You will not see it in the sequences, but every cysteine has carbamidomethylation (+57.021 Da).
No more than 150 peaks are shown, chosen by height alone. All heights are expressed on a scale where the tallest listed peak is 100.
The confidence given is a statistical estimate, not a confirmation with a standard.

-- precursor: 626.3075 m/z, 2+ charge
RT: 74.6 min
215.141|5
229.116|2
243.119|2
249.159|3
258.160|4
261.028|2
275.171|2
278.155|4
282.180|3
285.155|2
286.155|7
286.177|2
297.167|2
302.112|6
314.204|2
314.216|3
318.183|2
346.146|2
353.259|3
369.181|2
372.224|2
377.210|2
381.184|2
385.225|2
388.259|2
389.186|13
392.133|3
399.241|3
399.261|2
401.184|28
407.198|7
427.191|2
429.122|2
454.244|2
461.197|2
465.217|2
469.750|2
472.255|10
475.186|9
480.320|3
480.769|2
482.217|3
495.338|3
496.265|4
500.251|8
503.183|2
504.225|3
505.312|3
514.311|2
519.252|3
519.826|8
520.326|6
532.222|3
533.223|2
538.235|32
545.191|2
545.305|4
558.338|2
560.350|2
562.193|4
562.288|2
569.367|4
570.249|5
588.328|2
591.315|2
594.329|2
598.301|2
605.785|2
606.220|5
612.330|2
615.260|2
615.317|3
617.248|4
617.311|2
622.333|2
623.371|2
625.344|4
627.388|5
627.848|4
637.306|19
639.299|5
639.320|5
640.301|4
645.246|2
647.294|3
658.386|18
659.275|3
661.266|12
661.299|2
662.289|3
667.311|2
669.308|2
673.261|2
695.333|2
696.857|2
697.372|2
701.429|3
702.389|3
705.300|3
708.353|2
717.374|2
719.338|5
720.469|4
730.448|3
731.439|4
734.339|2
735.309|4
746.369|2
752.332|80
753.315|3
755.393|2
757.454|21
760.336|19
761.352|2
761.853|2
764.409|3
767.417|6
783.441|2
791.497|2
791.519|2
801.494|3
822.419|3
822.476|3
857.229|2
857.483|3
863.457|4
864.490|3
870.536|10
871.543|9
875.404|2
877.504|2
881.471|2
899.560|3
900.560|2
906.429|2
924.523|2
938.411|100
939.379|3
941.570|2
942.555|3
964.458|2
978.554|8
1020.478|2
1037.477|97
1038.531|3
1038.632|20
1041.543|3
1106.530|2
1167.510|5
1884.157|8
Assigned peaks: 278.16 (y2), 407.20 (y3), 538.24 (y4), 637.31 (y5), 752.33 (y6), 938.41 (y7), 1037.48 (y8), 519.25 (y8++), 215.14 (b2), 314.20 (b3), 615.32 (b5), 389.19 (y3-H2O), 735.31 (y6-NH3), 461.20 (y7-NH3++), 617.31 (parent-H2O++), 258.16 (int(VW-CO)), 286.16 (int(VW)), 302.11 (int(WD)), 346.15 (int(DVM)), 392.13 (int(MEM)), 399.24 (int(LVW)), 401.18 (int(VWD)), 475.19 (int(DVME)), 500.25 (int(VWDV)), 532.22 (int(WDVM))
Proposed peptide: TLVWDVMEMK
How sure: 99%
Modified residues: none | Matched intensity: 50% | Backbone bonds with an ion: 7 of 9 | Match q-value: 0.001 | Measured neutral mass: 1250.600 Da

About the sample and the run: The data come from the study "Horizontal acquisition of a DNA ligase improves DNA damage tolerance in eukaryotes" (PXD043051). The sample derives from Adineta vaga. The enzyme used for digestion was trypsin. The instrument was timsTOF Pro.